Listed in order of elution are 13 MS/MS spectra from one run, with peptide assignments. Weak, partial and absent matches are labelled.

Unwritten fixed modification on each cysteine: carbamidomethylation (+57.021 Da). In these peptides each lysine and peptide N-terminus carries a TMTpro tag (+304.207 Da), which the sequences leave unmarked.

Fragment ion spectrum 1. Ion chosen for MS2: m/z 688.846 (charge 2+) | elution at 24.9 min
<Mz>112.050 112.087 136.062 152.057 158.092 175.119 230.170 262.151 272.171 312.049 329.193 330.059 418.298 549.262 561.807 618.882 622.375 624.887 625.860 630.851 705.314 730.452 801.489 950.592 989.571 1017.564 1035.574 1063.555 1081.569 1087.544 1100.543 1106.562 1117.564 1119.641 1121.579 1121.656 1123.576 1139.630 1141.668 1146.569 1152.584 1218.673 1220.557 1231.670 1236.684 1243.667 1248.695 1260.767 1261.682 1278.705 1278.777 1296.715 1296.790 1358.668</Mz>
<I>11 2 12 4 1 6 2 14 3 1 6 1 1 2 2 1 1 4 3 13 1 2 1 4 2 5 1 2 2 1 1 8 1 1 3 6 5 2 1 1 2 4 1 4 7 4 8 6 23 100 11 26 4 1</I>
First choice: LRS[Phospho]SASESR, 50%; or LRSS[Phospho]ASESR, 40%
Peak identities (best match): 175.119 is y1+; 262.151 is y2+; 549.262 is y5+; 418.298 is b1+; 158.092 is y1-NH3+; 705.314 is y7-H3PO4+; 730.452 is b4-H3PO4+; 801.489 is b5-H3PO4+; 1017.564 is b7-H3PO4+; 112.087 is R-NH3 immonium

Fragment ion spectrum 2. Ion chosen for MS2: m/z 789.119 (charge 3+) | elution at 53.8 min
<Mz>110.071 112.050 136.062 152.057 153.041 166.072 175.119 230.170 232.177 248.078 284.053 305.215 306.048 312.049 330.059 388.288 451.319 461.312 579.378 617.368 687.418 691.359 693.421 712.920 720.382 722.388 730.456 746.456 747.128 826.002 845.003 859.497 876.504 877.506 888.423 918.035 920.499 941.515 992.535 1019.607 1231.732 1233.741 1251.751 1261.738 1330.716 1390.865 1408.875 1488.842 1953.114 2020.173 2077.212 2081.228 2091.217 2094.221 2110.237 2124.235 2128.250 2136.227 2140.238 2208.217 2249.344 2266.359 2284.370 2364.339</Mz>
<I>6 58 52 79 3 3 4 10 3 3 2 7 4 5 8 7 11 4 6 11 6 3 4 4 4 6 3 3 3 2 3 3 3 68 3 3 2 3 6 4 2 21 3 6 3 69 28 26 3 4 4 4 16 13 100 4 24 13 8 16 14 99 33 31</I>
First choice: RSS[Phospho]IIKDPSNQK, 50%; or RS[Phospho]SIIKDPSNQK, 45%
Peak identities (best match): 451.319 is y1+; 579.378 is y2+; 693.421 is y3+; 877.506 is y5+; 992.535 is y6+; 712.920 is y7++; 826.002 is y9++; 461.312 is b1+; 941.515 is b5+; 1488.842 is b7+; 859.497 is y5-H2O+; 617.368 is b3-H3PO4+; 730.456 is b4-H3PO4+; 1390.865 is b7-H3PO4+; 845.003 is b10-H3PO4++; 305.215 is whole tag

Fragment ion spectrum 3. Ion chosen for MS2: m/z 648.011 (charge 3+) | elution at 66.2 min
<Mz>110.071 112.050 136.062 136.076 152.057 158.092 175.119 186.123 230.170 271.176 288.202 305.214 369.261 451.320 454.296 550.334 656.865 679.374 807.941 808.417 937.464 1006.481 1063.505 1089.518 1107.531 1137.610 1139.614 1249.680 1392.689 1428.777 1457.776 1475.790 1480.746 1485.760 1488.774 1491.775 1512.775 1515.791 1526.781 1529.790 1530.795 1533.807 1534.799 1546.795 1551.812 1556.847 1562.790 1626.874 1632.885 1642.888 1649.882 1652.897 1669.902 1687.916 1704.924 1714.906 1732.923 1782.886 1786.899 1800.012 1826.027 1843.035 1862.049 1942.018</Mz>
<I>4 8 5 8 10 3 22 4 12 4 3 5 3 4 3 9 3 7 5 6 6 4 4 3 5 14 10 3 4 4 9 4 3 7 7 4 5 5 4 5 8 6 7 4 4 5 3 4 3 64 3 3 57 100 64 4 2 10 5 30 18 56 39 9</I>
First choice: KTS[Phospho]EEEYVIR, 95%
Molecular formula: C70[13C]14H139N16[15N]4O29P
Monoisotopic mass: 1941.0106 Da
Peak identities: 175.119 is y1+; 288.202 is y2+; 550.334 is y4+; 679.374 is y5+; 808.417 is y6+; 937.464 is y7+; 369.261 is b1++; 1392.689 is b6+; 158.092 is y1-NH3+; 271.176 is y2-NH3+; 1006.481 is y8-H3PO4+; 1107.531 is y9-H3PO4+; 454.296 is b3-H3PO4++; 1457.776 is b7-H3PO4+; 1556.847 is b8-H3PO4+; 1942.018 is parent+; 136.076 is Y immonium; 305.214 is whole tag

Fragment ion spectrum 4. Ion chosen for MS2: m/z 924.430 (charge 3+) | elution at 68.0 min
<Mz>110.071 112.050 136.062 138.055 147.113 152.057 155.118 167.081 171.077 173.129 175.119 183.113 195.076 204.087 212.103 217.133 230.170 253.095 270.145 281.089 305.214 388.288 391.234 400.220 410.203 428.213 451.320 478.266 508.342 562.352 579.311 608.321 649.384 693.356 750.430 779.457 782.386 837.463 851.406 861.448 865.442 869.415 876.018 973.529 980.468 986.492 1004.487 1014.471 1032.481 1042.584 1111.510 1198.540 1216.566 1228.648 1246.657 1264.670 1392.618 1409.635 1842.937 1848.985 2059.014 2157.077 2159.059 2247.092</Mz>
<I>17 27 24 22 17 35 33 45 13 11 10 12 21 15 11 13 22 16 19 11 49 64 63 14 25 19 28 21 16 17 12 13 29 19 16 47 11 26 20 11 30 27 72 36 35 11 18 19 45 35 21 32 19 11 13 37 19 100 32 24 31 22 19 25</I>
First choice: STDSSSYPSPCASPS[Phospho]PPSSGK, 85%; or none of these, 15%
Molecular formula: C101[13C]14H182N25[15N]4O45PS
Monoisotopic mass: 2770.2654 Da
Peak identities: 451.320 is y1+; 508.342 is y2+; 779.457 is y5+; 608.321 is b3+; 782.386 is b5+; 869.415 is b6+; 1032.481 is b7+; 1216.566 is b9+; 1042.584 is y8-H3PO4+; 851.406 is b6-H2O+; 1014.471 is b7-H2O+; 1004.487 is a7+; 305.214 is whole tag

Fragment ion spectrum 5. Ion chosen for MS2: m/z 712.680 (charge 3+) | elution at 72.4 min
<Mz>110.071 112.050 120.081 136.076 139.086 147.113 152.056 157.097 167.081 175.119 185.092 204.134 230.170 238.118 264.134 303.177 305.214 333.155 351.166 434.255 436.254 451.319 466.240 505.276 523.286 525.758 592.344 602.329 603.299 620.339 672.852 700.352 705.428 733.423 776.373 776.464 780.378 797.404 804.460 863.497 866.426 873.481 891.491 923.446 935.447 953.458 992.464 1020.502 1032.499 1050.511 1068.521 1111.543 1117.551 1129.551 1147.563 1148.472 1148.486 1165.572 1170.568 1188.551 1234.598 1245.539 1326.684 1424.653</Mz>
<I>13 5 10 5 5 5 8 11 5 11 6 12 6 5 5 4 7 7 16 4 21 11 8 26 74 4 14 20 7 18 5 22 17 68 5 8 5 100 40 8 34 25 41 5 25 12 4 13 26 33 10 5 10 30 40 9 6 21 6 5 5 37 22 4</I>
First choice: MSPLASPPSS[Phospho]PPHYQR, 98%
Molecular formula: C85[13C]7H144N23[15N]2O29PS
Monoisotopic mass: 2135.0196 Da
Peak identities: 175.119 is y1+; 303.177 is y2+; 466.240 is y3+; 603.299 is y4+; 700.352 is y5+; 797.404 is y6+; 1148.486 is y9+; 1245.539 is y10+; 436.254 is b1+; 523.286 is b2+; 620.339 is b3+; 733.423 is b4+; 804.460 is b5+; 891.491 is b6+; 780.378 is y6-NH3+; 866.426 is y7-H3PO4+; 953.458 is y8-H3PO4+; 1050.511 is y9-H3PO4+; 525.758 is y9-H3PO4++; 1147.563 is y10-H3PO4+; 1234.598 is y11-H3PO4+; 505.276 is b2-H2O+; 602.329 is b3-H2O+; 873.481 is b6-H2O+; 592.344 is a3+; 705.428 is a4+; 776.464 is a5+; 863.497 is a6+; 1068.521 is parent++; 157.097 is int. SP-CO; 167.081 is int. SP-H2O; 185.092 is int. SP; 110.071 is H immonium; 136.076 is Y immonium; 305.214 is whole tag

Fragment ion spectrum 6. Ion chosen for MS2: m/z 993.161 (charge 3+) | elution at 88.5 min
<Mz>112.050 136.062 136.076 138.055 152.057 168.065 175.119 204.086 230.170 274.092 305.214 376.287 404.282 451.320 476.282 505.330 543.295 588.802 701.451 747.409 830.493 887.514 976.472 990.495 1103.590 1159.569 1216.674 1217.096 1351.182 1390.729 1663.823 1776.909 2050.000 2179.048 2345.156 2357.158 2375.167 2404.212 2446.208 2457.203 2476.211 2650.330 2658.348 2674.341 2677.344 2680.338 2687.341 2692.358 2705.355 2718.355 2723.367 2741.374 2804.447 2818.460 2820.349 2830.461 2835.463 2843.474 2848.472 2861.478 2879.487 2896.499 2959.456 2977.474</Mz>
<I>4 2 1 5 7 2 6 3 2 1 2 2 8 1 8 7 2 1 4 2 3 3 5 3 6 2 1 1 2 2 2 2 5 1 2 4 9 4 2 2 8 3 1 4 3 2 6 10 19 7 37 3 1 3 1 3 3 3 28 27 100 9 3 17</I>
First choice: VTPVEGSEIGSETLSVSSS[Phospho]RDSTLR, 30%; or VTPVEGSEIGSETLSVS[Phospho]SSRDSTLR, 30%; or VTPVEGSEIGSETLSVSS[Phospho]SRDSTLR, 25%; or VTPVEGSEIGSETLS[Phospho]VSSSRDSTLR, 10%
Peak identities (best match): 175.119 is y1+; 476.282 is y4+; 747.409 is y6+; 404.282 is b1+; 505.330 is b2+; 701.451 is b4+; 830.493 is b5+; 887.514 is b6+; 1103.590 is b8+; 1216.674 is b9+; 990.495 is y9-H3PO4+; 588.802 is y11-H3PO4++; 1390.729 is y13-H3PO4+; 1663.823 is y16-H3PO4+; 1776.909 is y17-H3PO4+; 2050.000 is y20-H3PO4+; 2179.048 is y21-H3PO4+; 2375.167 is y23-H3PO4+; 2476.211 is y24-H3PO4+; 2404.212 is b21-H3PO4+; 2705.355 is b24-H3PO4+; 376.287 is a1+; 2977.474 is parent+; 305.214 is whole tag

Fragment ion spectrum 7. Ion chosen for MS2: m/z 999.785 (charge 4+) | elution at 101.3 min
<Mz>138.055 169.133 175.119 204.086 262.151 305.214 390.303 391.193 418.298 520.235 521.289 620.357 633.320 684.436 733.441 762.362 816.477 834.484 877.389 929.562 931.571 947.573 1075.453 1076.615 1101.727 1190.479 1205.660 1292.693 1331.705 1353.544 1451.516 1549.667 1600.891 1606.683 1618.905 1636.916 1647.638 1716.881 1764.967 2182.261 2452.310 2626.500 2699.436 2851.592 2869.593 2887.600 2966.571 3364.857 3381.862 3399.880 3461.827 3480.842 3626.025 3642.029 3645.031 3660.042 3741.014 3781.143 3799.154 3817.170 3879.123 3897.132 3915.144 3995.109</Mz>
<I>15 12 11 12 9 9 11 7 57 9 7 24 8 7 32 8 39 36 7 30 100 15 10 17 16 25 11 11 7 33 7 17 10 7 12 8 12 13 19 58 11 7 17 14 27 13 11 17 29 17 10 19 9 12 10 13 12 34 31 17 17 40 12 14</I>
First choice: LPPGKPGVGDVSRPFS[Phospho]PPIHSSS[Phospho]PPPIAPLAR, 35%; or LPPGKPGVGDVSRPFS[Phospho]PPIHS[Phospho]SSPPPIAPLAR, 15%; or LPPGKPGVGDVSRPFS[Phospho]PPIHSS[Phospho]SPPPIAPLAR, 10%; or none of these, 40%
Peak identities (best match): 175.119 is y1+; 931.571 is y9+; 1716.881 is y16+; 418.298 is b1+; 1101.727 is b5+; 1618.905 is y16-H3PO4+; 3480.842 is y31-H3PO4+; 2182.261 is b16-H3PO4+; 2626.500 is b20-H3PO4+; 390.303 is a1+; 684.436 is int. PPGK; 305.214 is whole tag

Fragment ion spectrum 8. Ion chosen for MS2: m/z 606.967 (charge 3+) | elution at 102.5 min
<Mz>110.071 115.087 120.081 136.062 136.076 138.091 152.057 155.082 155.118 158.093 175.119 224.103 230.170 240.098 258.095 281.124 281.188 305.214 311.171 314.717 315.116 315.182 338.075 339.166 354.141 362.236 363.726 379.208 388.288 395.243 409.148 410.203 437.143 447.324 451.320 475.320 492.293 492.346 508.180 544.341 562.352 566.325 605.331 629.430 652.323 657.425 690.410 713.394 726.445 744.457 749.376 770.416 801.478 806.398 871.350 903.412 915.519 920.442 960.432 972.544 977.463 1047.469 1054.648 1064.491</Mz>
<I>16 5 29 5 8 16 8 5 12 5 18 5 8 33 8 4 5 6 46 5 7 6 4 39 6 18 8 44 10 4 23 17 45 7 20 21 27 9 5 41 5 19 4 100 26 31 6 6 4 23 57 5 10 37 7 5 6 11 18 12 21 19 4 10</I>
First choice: GLS[Phospho]ISGNGPCLGFR, 90%; or GLSIS[Phospho]GNGPCLGFR, 5%
Molecular formula: C69[13C]7H125N20[15N]2O25PS
Monoisotopic mass: 1817.8820 Da
Peak identities (best match): 175.119 is y1+; 379.208 is y3+; 492.293 is y4+; 652.323 is y5+; 749.376 is y6+; 806.398 is y7+; 920.442 is y8+; 977.463 is y9+; 1064.491 is y10+; 362.236 is b1+; 475.320 is b2+; 158.093 is y1-NH3+; 903.412 is y8-NH3+; 960.432 is y9-NH3+; 1047.469 is y10-NH3+; 544.341 is b3-H3PO4+; 657.425 is b4-H3PO4+; 744.457 is b5-H3PO4+; 801.478 is b6-H3PO4+; 915.519 is b7-H3PO4+; 972.544 is b8-H3PO4+; 447.324 is a2+; 155.082 is int. GP; 120.081 is F immonium; 305.214 is whole tag

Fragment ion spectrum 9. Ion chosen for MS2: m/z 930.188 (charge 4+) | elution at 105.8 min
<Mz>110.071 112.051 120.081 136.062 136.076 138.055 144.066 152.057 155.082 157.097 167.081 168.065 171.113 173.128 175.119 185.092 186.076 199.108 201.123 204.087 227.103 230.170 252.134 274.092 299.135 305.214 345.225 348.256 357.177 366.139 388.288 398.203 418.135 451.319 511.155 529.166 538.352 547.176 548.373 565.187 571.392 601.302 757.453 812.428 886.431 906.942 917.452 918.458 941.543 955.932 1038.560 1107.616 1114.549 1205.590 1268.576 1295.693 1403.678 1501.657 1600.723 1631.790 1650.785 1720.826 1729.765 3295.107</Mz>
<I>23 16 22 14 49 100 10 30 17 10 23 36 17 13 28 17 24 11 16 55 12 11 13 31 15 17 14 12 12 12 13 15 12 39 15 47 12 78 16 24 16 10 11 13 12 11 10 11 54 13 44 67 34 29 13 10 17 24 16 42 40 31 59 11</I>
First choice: RDTSS[Phospho]NDINGGVEPTPSNVSTPS[Phospho]PSADLLGLR, 35%; or RDTS[Phospho]SNDINGGVEPTPSNVSTPS[Phospho]PSADLLGLR, 35%; or RDT[Phospho]SSNDINGGVEPTPSNVSTPS[Phospho]PSADLLGLR, 15%
Peak identities (best match): 175.119 is y1+; 345.225 is y3+; 571.392 is y5+; 757.453 is y7+; 941.543 is y9+; 1205.590 is y11+; 1501.657 is b11+; 1600.723 is b12+; 1729.765 is b13+; 1107.616 is y11-H3PO4+; 1295.693 is y13-H3PO4+; 1403.678 is b11-H3PO4+; 1631.790 is b13-H3PO4+; 955.932 is b15-NH3++; 299.135 is int. PSN; 398.203 is int. PSNV; 305.214 is whole tag

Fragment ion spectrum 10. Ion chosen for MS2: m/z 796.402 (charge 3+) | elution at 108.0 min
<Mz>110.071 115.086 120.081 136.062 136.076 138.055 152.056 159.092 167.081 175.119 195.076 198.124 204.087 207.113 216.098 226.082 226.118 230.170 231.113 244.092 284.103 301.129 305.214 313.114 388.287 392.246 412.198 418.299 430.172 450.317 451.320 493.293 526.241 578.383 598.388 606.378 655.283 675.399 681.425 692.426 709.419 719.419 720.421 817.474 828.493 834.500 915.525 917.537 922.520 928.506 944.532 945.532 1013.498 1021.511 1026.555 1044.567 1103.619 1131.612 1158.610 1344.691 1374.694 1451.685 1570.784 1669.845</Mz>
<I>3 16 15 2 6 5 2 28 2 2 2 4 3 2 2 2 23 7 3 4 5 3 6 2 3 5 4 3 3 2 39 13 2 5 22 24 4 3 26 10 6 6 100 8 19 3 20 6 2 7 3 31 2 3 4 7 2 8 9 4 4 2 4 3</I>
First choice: STLNPQWNESFT[Phospho]FK, 98%
Molecular formula: C94[13C]14H162N21[15N]4O33P
Monoisotopic mass: 2386.1856 Da
Peak identities: 451.320 is y1+; 598.388 is y2+; 1013.498 is y5+; 392.246 is b1+; 493.293 is b2+; 606.378 is b3+; 720.421 is b4+; 817.474 is b5+; 945.532 is b6+; 1131.612 is b7+; 1374.694 is b9+; 681.425 is y3-H3PO4+; 828.493 is y4-H3PO4+; 915.525 is y5-H3PO4+; 1044.567 is y6-H3PO4+; 1158.610 is y7-H3PO4+; 1344.691 is y8-H3PO4+; 928.506 is b6-NH3+; 578.383 is a3+; 692.426 is a4+; 917.537 is a6+; 1103.619 is a7+; 198.124 is int. PQ-CO; 216.098 is int. NE-CO; 226.082 is int. NE-H2O; 226.118 is int. PQ; 244.092 is int. NE; 301.129 is int. WN; 412.198 is int. PQW; 430.172 is int. WNE; 526.241 is int. NPQW; 655.283 is int. PQWNE; 120.081 is F immonium; 159.092 is W immonium; 305.214 is whole tag

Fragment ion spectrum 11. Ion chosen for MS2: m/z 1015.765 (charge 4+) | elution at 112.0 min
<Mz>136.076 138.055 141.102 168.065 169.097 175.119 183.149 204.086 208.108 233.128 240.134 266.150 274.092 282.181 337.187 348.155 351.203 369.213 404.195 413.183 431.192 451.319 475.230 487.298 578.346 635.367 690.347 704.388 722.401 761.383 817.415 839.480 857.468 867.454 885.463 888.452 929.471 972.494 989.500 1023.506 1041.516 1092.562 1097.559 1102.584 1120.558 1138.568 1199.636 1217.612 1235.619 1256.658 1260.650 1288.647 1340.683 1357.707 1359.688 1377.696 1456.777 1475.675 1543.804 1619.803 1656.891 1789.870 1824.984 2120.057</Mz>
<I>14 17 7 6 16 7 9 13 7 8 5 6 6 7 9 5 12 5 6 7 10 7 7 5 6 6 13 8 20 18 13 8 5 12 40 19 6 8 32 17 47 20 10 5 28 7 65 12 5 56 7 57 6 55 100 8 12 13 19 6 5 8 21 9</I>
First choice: TTAGSYSS[Phospho]PPAAPYSTLQAPALSVTGPITANSEQIAR, 98%
Molecular formula: C168[13C]7H281N44[15N]2O62P
Monoisotopic mass: 4059.0163 Da
Peak identities: 175.119 is y1+; 487.298 is y4+; 817.415 is y7+; 888.452 is y8+; 989.500 is y9+; 1102.584 is y10+; 1199.636 is y11+; 1256.658 is y12+; 1357.707 is y13+; 1456.777 is y14+; 1543.804 is y15+; 1656.891 is y16+; 1824.984 is y18+; 578.346 is b3+; 635.367 is b4+; 722.401 is b5+; 885.463 is b6+; 972.494 is b7+; 1475.675 is b12+; 1340.683 is y13-NH3+; 704.388 is b5-H2O+; 867.454 is b6-H2O+; 1041.516 is b8-H3PO4+; 1138.568 is b9-H3PO4+; 1235.619 is b10-H3PO4+; 1377.696 is b12-H3PO4+; 857.468 is a6+; 141.102 is int. PA-CO; 169.097 is int. PA; 240.134 is int. PAA; 266.150 is int. PPA; 282.181 is int. PAL; 337.187 is int. PPAA; 348.155 is int. PYS; 369.213 is int. PALS; 690.347 is int. PYSTLQ; 136.076 is Y immonium

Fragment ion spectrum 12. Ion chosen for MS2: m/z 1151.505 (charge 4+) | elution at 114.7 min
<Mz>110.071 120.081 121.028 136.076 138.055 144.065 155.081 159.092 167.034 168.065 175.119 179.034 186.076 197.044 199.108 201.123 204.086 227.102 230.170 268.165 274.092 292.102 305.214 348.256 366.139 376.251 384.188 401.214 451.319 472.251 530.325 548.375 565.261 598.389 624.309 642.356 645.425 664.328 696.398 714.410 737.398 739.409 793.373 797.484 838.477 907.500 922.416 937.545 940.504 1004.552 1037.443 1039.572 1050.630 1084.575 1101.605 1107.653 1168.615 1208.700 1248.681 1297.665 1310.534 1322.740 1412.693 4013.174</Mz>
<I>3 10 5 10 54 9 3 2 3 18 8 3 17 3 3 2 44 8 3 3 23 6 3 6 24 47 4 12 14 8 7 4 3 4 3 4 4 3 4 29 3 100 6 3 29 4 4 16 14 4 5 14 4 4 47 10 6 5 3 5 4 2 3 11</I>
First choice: APGPSPEVEEDS[Phospho]GEAFEFDDSDDEEDTNTGLVVPGLAPER, 45%; or APGPSPEVEEDSGEAFEFDDS[Phospho]DDEEDTNTGLVVPGLAPER, 30%; or APGPSPEVEEDSGEAFEFDDSDDEEDT[Phospho]NTGLVVPGLAPER, 15%
Peak identities (best match): 175.119 is y1+; 401.214 is y3+; 472.251 is y4+; 642.356 is y6+; 739.409 is y7+; 838.477 is y8+; 937.545 is y9+; 1050.630 is y10+; 1107.653 is y11+; 1208.700 is y12+; 1322.740 is y13+; 376.251 is b1+; 530.325 is b3+; 714.410 is b5+; 940.504 is b7+; 1039.572 is b8+; 1168.615 is b9+; 1297.665 is b10+; 1412.693 is b11+; 384.188 is y3-NH3+; 696.398 is b5-H2O+; 348.256 is a1+; 155.081 is int. PG; 199.108 is int. PE-CO; 227.102 is int. PE; 268.165 is int. PGL; 565.261 is int. PGPSPE; 120.081 is F immonium; 305.214 is whole tag

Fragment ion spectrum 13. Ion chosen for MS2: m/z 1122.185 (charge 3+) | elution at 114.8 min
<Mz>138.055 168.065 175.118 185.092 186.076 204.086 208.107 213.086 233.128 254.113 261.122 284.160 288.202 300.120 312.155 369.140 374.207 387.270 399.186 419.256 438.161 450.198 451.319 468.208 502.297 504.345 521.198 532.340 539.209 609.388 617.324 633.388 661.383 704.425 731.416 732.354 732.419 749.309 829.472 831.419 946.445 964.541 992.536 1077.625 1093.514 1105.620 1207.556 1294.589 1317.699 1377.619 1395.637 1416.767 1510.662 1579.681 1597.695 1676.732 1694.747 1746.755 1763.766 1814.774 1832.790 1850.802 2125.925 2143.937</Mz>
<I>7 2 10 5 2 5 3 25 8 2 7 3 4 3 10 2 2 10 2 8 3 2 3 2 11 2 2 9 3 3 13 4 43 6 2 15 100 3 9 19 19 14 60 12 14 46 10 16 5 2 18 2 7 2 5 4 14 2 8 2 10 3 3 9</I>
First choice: NLEAPYIPDVSS[Phospho]PSDTSNFDVDDDVLR, 95%; or NLEAPYIPDVS[Phospho]SPSDTSNFDVDDDVLR, 5%
Molecular formula: C136[13C]7H220N33[15N]2O56P
Monoisotopic mass: 3363.5356 Da
Peak identities (best match): 175.118 is y1+; 288.202 is y2+; 387.270 is y3+; 502.297 is y4+; 617.324 is y5+; 732.354 is y6+; 831.419 is y7+; 946.445 is y8+; 1093.514 is y9+; 1207.556 is y10+; 1294.589 is y11+; 1395.637 is y12+; 1510.662 is y13+; 1597.695 is y14+; 1694.747 is y15+; 419.256 is b1+; 532.340 is b2+; 661.383 is b3+; 732.419 is b4+; 829.472 is b5+; 992.536 is b6+; 1105.620 is b7+; 1317.699 is b9+; 1416.767 is b10+; 1377.619 is y12-H2O+; 1579.681 is y14-H2O+; 1676.732 is y15-H2O+; 1763.766 is y16-H3PO4+; 1850.802 is y17-H3PO4+; 504.345 is a2+; 633.388 is a3+; 704.425 is a4+; 964.541 is a6+; 1077.625 is a7+; 185.092 is int. PS; 213.086 is int. PD; 233.128 is int. PY-CO; 261.122 is int. PY; 300.120 is int. PSD; 312.155 is int. PDV; 374.207 is int. PYI; 399.186 is int. PDVS; 450.198 is int. TSNF

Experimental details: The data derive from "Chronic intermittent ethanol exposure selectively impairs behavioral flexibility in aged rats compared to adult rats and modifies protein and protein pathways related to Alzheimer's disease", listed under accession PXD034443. Species of origin: Rattus norvegicus. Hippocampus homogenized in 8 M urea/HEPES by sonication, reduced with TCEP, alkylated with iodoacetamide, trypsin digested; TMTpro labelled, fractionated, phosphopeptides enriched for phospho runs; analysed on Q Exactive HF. The sample: material: hippocampus; time: young adult (8 weeks old at start); extract: phosphopeptide enrichment; tmt mix: ethanol gavage and water gavage rats; fraction: 10. Proteins were cut into peptides with trypsin. Mass spectrometer used: Q Exactive HF.